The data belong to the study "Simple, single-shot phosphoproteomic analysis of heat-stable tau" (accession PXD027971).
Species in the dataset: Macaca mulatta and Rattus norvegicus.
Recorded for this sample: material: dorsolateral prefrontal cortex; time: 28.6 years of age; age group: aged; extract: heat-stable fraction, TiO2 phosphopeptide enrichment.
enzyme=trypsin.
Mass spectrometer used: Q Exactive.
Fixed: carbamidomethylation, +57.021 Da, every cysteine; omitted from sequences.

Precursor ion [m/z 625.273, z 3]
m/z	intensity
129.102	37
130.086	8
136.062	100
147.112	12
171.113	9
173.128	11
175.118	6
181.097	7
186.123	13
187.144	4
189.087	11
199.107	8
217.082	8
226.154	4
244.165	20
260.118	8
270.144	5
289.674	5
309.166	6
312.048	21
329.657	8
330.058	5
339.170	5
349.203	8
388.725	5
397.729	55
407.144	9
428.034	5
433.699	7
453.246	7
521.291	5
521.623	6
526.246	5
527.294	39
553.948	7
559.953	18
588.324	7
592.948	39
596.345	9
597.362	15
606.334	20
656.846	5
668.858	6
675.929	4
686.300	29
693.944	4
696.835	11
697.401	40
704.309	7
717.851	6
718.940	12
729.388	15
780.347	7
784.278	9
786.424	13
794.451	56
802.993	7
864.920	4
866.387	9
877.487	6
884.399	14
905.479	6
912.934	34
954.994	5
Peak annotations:
129.102: y1-H2O+
130.086: y1-NH3+
147.112: y1+
226.154: y2-H2O+
244.165: y2+
349.203: y6++
388.725: y7-H2O++
397.729: y7++
407.144: b3-H3PO4+
697.401: y6+
704.309: b6-H3PO4+
784.278: b6-H2O+
794.451: y7+
877.487: y8-H3PO4+
Suggested sequence: S[Phospho]RT[Phospho]PSLPT[Phospho]PPAREPK
Confidence in the match: 0.75
Competing matches: S[Phospho]RTPS[Phospho]LPT[Phospho]PPAREPK (0.05); S[Phospho]RT[Phospho]PS[Phospho]LPTPPAREPK (0.05); SRT[Phospho]PS[Phospho]LPT[Phospho]PPAREPK (0.05)
The doubt is over which residue is modified.
From protein: Microtubule-associated protein tau (MAPT, P57786)
Protein positions: 228-242